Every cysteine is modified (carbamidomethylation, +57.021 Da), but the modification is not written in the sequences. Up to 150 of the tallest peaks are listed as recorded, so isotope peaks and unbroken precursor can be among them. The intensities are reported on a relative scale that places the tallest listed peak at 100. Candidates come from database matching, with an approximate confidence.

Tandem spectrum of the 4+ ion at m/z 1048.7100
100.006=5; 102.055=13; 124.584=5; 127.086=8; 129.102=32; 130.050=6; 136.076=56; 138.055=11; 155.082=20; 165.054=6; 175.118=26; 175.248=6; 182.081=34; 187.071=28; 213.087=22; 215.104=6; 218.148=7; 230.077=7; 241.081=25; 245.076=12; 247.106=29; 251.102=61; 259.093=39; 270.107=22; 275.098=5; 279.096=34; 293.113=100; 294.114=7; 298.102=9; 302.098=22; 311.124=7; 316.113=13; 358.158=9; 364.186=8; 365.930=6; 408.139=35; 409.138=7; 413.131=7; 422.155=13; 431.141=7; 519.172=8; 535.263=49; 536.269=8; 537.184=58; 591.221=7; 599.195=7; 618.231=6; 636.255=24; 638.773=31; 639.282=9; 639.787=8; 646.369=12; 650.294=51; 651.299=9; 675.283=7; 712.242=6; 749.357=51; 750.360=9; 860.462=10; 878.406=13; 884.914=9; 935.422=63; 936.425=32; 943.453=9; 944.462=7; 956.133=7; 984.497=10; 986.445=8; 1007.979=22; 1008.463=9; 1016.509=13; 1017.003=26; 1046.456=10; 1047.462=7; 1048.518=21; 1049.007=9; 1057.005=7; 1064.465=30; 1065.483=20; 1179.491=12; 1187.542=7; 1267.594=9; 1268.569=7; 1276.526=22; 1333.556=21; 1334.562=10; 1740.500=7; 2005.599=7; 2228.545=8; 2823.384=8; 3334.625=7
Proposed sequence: FRKVDVDEYDEN[Deamidated]KFVDEEDGGDGQAGPDEGEVDSCLR
How sure: 0.70
Competing matches: FRKVDVDEYDENKFVDEEDGGDGQAGPDEGEVDSCLR at M+1 (confidence 0.20)
A deamidated peptide is hard to tell from a heavier isotope of the unmodified one.
Protein match: Actin-related protein 2/3 complex subunit 5 (ARPC5, O15511); Residues: 11-47; Species: Homo sapiens; Observed mass: 4190.811 Da
Annotated peaks, taking the likeliest candidate: 175.118: y1, 535.263: y4, 650.294: y5, 749.357: y6, 878.406: y7, 935.422: y8, 1064.465: y9, 1179.491: y10, 1276.526: y11, 638.773: y11++, 1333.556: y12, 646.369: b5, 860.462: b7, 1267.594: b10, 943.453: b15++, 1065.483: b17++, 1046.456: y9-H2O, 884.914: b14-H2O++, 230.077: internal DGG, 270.107: internal GPD, 298.102: internal EGE-H2O, 302.098: internal EDG, 316.113: internal EGE, 408.139: internal DEY, 431.141: internal EEDG, 537.184: internal EYDE, 102.055: imm. E, 136.076: imm. Y, 536.269: y4 iso1, 651.299: y5 iso1, 750.360: y6 iso1, 936.425: y8 iso1, 1047.462: y9-H2O iso1, 1334.562: y12 iso1

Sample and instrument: Sample: Homo sapiens. The sample: material: primary fibroblasts; treatment: untreated control; extract: cytoplasmic fraction; method: LC-MS/MS data-dependent, Q Exactive, label-free. The enzyme used for digestion was trypsin. Note that fragmentation was by HCD.